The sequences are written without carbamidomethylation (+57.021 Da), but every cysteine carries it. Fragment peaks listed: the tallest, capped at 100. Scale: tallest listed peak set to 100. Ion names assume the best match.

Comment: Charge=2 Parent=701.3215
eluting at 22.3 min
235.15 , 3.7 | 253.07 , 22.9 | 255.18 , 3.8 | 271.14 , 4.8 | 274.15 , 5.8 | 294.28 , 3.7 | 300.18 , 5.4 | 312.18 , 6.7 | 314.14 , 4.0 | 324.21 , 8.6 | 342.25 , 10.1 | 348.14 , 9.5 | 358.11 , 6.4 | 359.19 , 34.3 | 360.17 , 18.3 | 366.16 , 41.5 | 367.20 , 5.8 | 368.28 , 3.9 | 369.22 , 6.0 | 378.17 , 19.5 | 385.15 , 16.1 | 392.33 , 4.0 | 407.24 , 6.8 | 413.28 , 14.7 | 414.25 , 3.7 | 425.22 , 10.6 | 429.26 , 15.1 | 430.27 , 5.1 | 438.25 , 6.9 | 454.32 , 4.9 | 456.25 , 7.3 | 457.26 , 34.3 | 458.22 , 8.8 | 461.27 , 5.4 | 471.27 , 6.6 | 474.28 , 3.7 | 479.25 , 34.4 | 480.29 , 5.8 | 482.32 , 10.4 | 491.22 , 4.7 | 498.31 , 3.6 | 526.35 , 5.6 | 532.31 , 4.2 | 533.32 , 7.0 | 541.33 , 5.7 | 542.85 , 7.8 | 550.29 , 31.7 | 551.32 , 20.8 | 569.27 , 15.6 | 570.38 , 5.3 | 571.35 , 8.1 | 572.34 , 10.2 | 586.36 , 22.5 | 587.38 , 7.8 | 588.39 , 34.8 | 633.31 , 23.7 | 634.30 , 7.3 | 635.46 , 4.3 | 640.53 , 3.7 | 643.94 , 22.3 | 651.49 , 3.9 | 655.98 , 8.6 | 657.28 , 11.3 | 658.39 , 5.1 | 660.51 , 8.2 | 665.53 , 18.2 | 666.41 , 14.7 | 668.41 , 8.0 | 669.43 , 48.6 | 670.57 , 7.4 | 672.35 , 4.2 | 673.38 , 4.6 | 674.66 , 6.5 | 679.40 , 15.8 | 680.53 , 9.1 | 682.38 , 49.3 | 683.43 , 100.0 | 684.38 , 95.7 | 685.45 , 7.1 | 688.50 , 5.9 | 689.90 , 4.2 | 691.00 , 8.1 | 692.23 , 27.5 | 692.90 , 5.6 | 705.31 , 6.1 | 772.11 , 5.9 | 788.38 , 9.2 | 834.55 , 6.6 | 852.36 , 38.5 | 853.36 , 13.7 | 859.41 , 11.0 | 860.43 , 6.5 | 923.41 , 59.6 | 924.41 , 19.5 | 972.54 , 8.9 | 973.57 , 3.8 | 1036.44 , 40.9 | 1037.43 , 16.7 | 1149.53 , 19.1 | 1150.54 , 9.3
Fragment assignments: 705.31: y6 | 852.36: y7 | 923.41: y8 | 1036.44: y9 | 1149.53: y10 | 643.94: y11^2+ | 253.07: b2 | 366.16: b3 | 550.29: b5 | 235.15: b2-H2O | 348.14: b3-H2O | 532.31: b5-H2O | 679.40: b6-H2O | 479.25: b4 or y4 | 692.23: precursor-H2O^2+ | 367.20: b3 M+1 | 680.53: b6-H2O M+1 | 853.36: y7 M+1 | 924.41: y8 M+1 | 1037.43: y9 M+1 | 1150.54: y10 M+1
Possible identities:
1. DHLLAM[Oxidation]PECSGR (99%)
PTMs: oxidation on M6
Formula: C56H92N18O20S2
Matched intensity: 31%
Bonds covered: 6 of 11
Organism: Mycobacterium tuberculosis
Precursor neutral mass: 1400.628 Da

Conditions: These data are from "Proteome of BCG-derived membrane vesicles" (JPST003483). Organism(s): Mycobacterium tuberculosis variant bovis BCG. Experimental condition: strain: BCG; material: membrane vesicles; extract: SDS-PAGE in-gel tryptic digest. Proteins were cut into peptides with trypsin. The mass spectrometer was LTQ Orbitrap Velos Pro. The fragment scans are low resolution (about ±0.5 m/z).